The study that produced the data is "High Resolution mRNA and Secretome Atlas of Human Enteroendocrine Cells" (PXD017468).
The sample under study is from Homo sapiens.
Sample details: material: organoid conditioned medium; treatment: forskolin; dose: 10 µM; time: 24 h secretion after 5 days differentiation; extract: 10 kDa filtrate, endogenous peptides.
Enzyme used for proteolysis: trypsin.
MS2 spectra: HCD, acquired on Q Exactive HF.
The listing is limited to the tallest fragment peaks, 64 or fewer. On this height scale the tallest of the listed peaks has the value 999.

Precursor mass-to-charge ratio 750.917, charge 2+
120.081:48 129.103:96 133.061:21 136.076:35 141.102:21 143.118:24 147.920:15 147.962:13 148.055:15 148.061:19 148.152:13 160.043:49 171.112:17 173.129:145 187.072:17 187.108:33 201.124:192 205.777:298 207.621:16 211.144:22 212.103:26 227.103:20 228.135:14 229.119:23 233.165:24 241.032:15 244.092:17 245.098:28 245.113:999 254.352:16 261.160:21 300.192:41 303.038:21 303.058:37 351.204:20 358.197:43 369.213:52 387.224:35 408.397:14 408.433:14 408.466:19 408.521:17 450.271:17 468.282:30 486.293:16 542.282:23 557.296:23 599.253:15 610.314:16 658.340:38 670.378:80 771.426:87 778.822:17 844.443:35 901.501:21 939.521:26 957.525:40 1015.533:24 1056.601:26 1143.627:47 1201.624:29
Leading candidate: SLVSVTKEGLELPE
Estimated confidence: 0.99
Next best: none found
Calculated mass: 1499.8083 Da | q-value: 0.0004 | Precursor neutral mass: 1499.819 Da | Peptide ends: one end was not made by the enzyme | Stretches of unproven order: S1-L2, T6-G9, L10-E11
Fragment ions: 245.113 y2, 201.124 b2, 173.129 a2, 369.213 b4-H2O, 1143.627 b11, 358.197 y3, 300.192 b3, 387.224 b4, 187.108 int(VS), 468.282 b5-H2O, 1201.624 y11, 143.118 int(GL-CO), 1015.533 y9, 211.144 int(LP), 901.501 b9, 227.103 y2-H2O, 148.061 y1, 171.112 int(GL), 187.072 int(EG), 486.293 b5